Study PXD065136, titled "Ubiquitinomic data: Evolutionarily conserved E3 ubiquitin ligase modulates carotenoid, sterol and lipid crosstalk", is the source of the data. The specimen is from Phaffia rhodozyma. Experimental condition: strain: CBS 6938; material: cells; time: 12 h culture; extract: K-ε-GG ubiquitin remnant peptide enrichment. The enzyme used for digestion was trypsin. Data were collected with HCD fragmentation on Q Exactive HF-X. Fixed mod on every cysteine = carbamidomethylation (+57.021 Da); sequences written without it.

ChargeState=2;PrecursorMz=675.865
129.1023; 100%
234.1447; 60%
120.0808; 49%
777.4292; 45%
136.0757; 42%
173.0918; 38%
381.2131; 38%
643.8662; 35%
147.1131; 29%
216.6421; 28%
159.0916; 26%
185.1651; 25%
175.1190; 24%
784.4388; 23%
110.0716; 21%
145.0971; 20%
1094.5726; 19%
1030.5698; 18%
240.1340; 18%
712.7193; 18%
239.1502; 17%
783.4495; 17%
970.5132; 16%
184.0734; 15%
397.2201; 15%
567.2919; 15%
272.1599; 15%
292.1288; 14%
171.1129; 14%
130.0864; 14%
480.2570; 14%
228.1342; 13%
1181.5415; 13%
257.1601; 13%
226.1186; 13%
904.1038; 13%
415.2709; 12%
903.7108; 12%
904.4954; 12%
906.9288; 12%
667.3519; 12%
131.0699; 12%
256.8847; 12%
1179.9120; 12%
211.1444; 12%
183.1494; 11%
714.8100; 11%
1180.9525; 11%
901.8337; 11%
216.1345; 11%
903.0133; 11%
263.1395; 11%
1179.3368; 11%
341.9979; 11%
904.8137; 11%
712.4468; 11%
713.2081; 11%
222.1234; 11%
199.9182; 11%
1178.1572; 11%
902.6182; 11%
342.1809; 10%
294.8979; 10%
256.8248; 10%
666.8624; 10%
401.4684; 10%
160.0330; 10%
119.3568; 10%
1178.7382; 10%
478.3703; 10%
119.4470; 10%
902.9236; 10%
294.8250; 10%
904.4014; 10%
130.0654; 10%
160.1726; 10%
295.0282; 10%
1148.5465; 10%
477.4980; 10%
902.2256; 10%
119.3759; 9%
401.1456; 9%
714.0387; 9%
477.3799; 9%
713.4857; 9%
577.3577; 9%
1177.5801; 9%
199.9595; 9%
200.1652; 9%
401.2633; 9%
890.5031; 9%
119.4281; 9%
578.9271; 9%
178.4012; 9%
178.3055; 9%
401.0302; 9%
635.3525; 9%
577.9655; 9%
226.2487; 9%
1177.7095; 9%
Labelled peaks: 129.1023: y1-18, 234.1447: y2, 120.0808: F immonium, 777.4292: y6, 381.2131: y3, 643.8662: parent-64^2+, 147.1131: y1, 159.0916: W immonium, 784.4388: b7, 1094.5726: y9, 1030.5698: y9-64, 240.1340: b2-17, 239.1502: b2-18, 970.5132: b8, 397.2201: b4-64, 567.2919: y4, 130.0864: y1-17, 257.1601: b2, 667.3519: parent-17^2+, 216.1345: y2-18, 666.8624: parent-18^2+
Putative peptide: KQGM(+15.99)LPLWFSK (prob. 0.99)
Share of listed intensity explained: 37% | Bond coverage: 6 of 10 | Protein: Aconitate hydratase, mitochondrial (A0A0F7SWH2) | Species: Phaffia rhodozyma